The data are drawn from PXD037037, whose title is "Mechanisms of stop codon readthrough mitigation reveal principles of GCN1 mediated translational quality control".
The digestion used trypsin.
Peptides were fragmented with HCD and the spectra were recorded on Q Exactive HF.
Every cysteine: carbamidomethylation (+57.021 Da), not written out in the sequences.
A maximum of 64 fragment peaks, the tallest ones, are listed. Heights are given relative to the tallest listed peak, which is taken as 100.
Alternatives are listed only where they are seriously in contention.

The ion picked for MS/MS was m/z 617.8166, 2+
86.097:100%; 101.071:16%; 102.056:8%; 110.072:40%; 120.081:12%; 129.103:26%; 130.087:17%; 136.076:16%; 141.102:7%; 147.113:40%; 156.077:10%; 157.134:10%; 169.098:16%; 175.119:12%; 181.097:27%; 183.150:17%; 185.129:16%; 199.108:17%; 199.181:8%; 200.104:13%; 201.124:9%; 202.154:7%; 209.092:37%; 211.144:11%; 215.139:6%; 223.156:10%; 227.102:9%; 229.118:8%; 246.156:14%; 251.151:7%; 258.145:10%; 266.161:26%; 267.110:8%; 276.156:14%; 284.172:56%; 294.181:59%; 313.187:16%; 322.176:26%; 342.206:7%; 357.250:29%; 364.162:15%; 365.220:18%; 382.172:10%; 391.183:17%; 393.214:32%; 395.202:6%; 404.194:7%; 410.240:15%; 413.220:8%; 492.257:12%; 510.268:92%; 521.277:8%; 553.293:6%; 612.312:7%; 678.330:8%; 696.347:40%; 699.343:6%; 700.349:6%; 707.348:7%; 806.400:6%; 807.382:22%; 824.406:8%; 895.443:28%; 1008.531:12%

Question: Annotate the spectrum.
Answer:
147.113  y1 +K
284.172  y2 +H
510.268  y4 +PE
696.347  y5 +W
824.406  y6 +Q
895.443  y7 +A
1008.531  y8 +L
553.293  y9²⁺ +P
227.102  b2 +EP
129.103  y1-H2O
130.087  y1-NH3
266.161  y2-H2O
395.202  y3-H2O
492.257  y4-H2O
678.330  y5-H2O
806.400  y6-H2O
807.382  y6-NH3
404.194  y6-NH3²⁺
209.092  b2-H2O
322.176  b3-H2O
393.214  b4-H2O
521.277  b5-H2O
707.348  b6-H2O
102.056  a1
199.108  a2
157.134  internal-LA-CO
183.150  internal-PL-CO
185.129  internal-LA
200.104  internal-AQ
211.144  internal-PL
267.110  internal-EH
313.187  internal-LAQ
364.162  internal-PEH
410.240  internal-PLAQ
86.097  imm(L/I)
101.071  imm(Q)
110.072  imm(H)

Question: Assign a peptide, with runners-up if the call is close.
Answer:
- EPLAQWPEHK (99%)

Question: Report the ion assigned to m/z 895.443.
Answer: m/z: 895.443 | Ion: y7 | Description: the last 7 residues (AQWPEHK), charge 1+

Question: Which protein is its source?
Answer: Vitellogenin-6 (vit-6, P18948, Caenorhabditis elegans), residues 1614 to 1623.

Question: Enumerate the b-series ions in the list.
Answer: b2.

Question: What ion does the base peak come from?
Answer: The m/z 86.097 peak is imm(L/I), meaning the immonium ion of leucine or isoleucine.